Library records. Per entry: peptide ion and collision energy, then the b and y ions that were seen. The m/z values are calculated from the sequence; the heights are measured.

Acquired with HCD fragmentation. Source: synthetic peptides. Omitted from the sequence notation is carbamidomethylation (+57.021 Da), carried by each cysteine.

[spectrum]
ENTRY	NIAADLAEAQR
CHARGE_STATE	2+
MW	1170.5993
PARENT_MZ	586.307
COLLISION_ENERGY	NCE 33
228.13 [74%] [b2+]
299.17 [19%] [b3+]
374.21 [9%] [y3+]
485.24 [2%] [b5+]
503.26 [1%] [y4+]
574.29 [29%] [y5+]
687.38 [2%] [y6+]
802.41 [2%] [y7+]
873.44 [42%] [y8+]
944.48 [100%] [y9+]

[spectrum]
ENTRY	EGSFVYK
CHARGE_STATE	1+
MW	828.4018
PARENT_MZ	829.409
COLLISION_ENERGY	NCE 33
147.11 [34%] [y1+]
187.07 [6%] [b2+]
274.10 [39%] [b3+]
310.18 [100%] [y2+]
409.24 [31%] [y3+]
421.17 [36%] [b4+]
520.24 [18%] [b5+]
643.34 [5%] [y5+]
700.37 [7%] [y6+]

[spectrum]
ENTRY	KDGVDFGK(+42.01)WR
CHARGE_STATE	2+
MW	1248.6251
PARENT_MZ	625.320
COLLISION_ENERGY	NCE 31
175.12 [20%] [y1+]
244.13 [28%] [b2+]
301.15 [4%] [b3+]
361.20 [4%] [y2+]
400.22 [6%] [b4+]
515.25 [7%] [b5+]
588.33 [33%] [y4+]
735.39 [73%] [y5+]
850.42 [73%] [y6+]
949.49 [11%] [y7+]
1006.51 [67%] [y8+]
1121.54 [100%] [y9+]